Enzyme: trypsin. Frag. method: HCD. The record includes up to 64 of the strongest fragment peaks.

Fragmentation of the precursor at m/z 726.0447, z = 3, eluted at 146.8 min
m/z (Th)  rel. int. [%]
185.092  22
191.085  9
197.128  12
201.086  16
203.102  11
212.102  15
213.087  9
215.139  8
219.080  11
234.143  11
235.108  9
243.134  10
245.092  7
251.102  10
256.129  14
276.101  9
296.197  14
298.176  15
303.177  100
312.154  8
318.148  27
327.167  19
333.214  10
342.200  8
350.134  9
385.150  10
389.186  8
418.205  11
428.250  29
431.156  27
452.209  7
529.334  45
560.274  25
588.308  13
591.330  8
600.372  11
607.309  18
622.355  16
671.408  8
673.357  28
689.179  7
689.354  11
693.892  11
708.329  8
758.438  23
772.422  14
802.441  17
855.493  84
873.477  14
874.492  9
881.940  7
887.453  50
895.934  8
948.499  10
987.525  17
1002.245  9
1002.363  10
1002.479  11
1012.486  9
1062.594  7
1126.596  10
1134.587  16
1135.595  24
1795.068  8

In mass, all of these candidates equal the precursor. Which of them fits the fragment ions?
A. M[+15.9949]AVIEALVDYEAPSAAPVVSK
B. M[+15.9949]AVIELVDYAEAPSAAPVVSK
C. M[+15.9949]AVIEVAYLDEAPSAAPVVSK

The answer is B.

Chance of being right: 99%
Matched peaks: a2 191.085 | b2 219.080 | y2 234.143 | internal-APS 256.129 | internal-PVV 296.197 | b3 318.148 | internal-APSA 327.167 | y3 333.214 | internal-VIE 342.200 | internal-DYA 350.134 | y9++ 428.250 | y5 529.334 | b5 560.274 | y6 600.372 | y7 671.408 | b6 673.357 | y8 758.438 | b7 772.422 | y9 855.493 | b8 887.453